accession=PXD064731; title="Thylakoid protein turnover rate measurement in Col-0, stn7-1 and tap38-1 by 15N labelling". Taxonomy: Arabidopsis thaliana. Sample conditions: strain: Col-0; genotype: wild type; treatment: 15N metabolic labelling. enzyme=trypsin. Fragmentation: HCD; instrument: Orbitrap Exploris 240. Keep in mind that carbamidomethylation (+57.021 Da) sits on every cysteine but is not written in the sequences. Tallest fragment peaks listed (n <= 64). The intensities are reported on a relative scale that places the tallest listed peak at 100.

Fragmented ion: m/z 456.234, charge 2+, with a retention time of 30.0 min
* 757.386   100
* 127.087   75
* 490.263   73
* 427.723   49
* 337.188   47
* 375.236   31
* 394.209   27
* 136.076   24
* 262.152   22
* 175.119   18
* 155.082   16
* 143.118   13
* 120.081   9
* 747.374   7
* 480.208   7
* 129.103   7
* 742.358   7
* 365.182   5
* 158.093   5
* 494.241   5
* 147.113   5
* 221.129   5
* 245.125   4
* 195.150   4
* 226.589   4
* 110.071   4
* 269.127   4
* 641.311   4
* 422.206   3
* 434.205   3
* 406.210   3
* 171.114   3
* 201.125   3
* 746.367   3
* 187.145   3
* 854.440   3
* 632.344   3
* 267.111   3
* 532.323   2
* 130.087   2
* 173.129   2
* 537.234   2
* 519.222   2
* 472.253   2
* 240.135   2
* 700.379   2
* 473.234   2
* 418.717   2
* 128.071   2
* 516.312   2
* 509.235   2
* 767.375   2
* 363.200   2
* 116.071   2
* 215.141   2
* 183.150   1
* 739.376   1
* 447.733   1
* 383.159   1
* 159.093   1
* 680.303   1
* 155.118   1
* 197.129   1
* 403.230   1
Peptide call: GPN[Ammonia-loss]GLDLSR
Match probability: 60%
Neutral mass: 910.453 Da
Ions assigned:
| m/z | ion |
|---|---|
| 175.119 | y1 |
| 262.152 | y2 |
| 375.236 | y3 |
| 490.263 | y4 |
| 757.386 | y7 |
| 854.440 | y8 |
| 427.723 | y8^2 |
| 155.082 | b2 |
| 422.206 | b5 |
| 537.234 | b6 |
| 158.093 | y1-NH3 |
| 245.125 | y2-NH3 |
| 472.253 | y4-H2O |
| 473.234 | y4-NH3 |
| 739.376 | y7-H2O |
| 418.717 | y8-H2O^2 |
| 519.222 | b6-H2O |
| 127.087 | a2 |
| 394.209 | a5 |
| 509.235 | a6 |
| 143.118 | GL-CO internal |
| 171.114 | GL internal |
| 173.129 | LS-CO internal |
| 201.125 | LS internal |
| 365.182 | PN[Ammonia-loss]GL internal |
| 383.159 | N[Ammonia-loss]GLD internal |
| 480.208 | PN[Ammonia-loss]GLD internal |